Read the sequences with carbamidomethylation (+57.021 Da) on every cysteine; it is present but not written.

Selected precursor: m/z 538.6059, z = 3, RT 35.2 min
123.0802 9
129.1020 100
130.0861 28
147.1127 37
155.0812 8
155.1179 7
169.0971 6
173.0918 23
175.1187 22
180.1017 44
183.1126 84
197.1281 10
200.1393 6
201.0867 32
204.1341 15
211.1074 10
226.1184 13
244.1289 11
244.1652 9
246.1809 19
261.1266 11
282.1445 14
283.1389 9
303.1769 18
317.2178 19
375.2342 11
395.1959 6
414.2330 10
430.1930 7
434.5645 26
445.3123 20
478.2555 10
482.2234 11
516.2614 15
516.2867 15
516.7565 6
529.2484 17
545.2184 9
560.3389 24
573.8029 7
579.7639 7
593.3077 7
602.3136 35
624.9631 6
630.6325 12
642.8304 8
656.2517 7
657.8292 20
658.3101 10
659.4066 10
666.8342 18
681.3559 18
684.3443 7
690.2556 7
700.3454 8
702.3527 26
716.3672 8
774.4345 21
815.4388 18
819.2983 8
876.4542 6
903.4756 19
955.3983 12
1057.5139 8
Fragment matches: y1 = 147.1127, y2 = 246.1809, y3 = 317.2178, y4 = 445.3123, y5 = 560.3389, y6 = 659.4066, y7 = 774.4345, y8 = 903.4756, y9 2+ = 516.2867, y10 2+ = 573.8029, y11 2+ = 602.3136, y12 2+ = 666.8342, y13 2+ = 702.3527, b2 = 211.1074, b3 = 282.1445, b9 = 955.3983, y1-H2O = 129.1020, y1-NH3 = 130.0861, y11-H2O 2+ = 593.3077, y12-H2O 2+ = 657.8292, a2 = 183.1126, int AE-CO = 173.0918, int KA = 200.1393, int AE = 201.0867, int DK = 244.1289, int VDKA = 414.2330, int EGDK = 430.1930
Peptide: (-17.03)-QVAEGDKEDVDKAVK (prob. 99%)
Modifications: cyclisation to pyroglutamate on the N-terminus | Molecular formula: C68H112N18O27 | Calculated mass: 1612.7944 Da | Mass error: +0.9 ppm | Explained intensity: 60% | Bond coverage: 13 of 14 | Order not fixed by the main ion series: Q1-V2

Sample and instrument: The analysed material came from Homo sapiens. Experimental condition: clinical group: histologically normal; time: adult; material: gallbladder; extract: basic reversed-phase peptide fractionation; method: basic reversed-phase fractionation, LTQ Orbitrap Elite; fraction: 09. Fragmented using HCD.